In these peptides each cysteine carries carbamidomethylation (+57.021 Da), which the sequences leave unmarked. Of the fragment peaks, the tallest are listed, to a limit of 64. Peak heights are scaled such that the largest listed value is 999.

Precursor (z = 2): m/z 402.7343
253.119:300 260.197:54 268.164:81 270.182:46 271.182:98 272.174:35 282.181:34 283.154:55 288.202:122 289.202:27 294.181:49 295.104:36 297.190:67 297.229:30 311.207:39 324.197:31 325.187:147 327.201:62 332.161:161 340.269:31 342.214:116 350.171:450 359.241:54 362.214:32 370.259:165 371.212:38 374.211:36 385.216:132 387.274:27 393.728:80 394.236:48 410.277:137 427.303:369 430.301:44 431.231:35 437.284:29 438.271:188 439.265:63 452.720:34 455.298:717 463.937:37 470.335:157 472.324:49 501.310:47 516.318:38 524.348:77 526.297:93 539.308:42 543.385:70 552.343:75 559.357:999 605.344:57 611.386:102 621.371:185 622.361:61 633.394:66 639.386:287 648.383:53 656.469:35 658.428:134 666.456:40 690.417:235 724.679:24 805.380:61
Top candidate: KVNIPSF (confidence 0.90)
Monoisotopic mass: 803.4541 Da
Precursor error: -0.1 ppm
Matched intensity: 46%
Bond coverage: 4 of 6
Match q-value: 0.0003
From protein: Small ribosomal subunit protein uS4A (rpsD1, Q1D749)
Protein positions: 131-137
Observed mass: 803.454 Da
Assignments:
253.12	y2
268.16	b5-NH3^2
325.19	b3-NH3
327.20	internal VNI
332.16	y3-H2O
342.21	b3
350.17	y3
393.73	p-H2O^2
427.30	a4
437.28	b4-H2O
438.27	b4-NH3
455.30	b4
611.39	a6
621.37	b6-H2O
622.36	b6-NH3
639.39	b6

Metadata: Species: Myxococcus xanthus DK 1622. Sample conditions: strain: DK1622 background; material: cells. Enzyme used for proteolysis: trypsin. These are HCD spectra acquired on Orbitrap Exploris 480.